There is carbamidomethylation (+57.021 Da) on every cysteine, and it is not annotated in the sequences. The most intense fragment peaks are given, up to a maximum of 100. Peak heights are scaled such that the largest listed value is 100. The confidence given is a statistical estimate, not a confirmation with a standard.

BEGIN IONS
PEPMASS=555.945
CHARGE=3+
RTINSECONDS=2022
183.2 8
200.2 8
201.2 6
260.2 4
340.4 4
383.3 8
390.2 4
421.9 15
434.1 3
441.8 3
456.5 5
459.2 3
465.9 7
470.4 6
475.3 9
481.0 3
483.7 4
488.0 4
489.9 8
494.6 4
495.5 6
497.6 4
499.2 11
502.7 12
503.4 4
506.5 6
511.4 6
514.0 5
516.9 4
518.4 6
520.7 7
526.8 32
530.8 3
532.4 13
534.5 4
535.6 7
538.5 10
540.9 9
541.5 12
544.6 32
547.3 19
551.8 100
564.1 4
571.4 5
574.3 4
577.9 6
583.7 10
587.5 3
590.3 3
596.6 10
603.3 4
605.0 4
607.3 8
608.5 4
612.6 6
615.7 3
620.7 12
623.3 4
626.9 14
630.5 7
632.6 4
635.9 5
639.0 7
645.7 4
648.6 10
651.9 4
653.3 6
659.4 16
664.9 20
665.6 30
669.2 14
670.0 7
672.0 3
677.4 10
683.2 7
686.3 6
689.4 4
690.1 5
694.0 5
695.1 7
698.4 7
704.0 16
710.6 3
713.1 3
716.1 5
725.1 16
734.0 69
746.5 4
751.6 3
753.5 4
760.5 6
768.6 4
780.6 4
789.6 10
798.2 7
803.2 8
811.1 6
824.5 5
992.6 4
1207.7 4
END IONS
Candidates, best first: {"AQENKRDFSDSQLK": "99%"}
Modifications: none
Monoisotopic mass: 1664.8118 Da
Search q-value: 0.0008
Protein match: Transgelin (TAGLN, A0ABM5EQP8)
Residues: 177-190
Organism: Pogona vitticeps
Measured neutral mass: 1664.813 Da
Fragment ions:
200.2  b2
260.2  y2
421.9  b7 2+
470.4  y8 2+
475.3  y4
489.9  y12 3+
532.4  y13 3+
571.4  b5
590.3  y5
596.6  b10 2+
659.4  y6-H2O
669.2  y11 2+
677.4  y6
704.0  b12 2+
734.0  y12 2+

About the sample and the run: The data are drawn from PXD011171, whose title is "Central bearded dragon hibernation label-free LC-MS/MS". The sample is from Pogona vitticeps. The enzyme used for digestion was trypsin. The mass spectrometer was Orbitrap Fusion Lumos. Fragment tolerance: 0.5 m/z.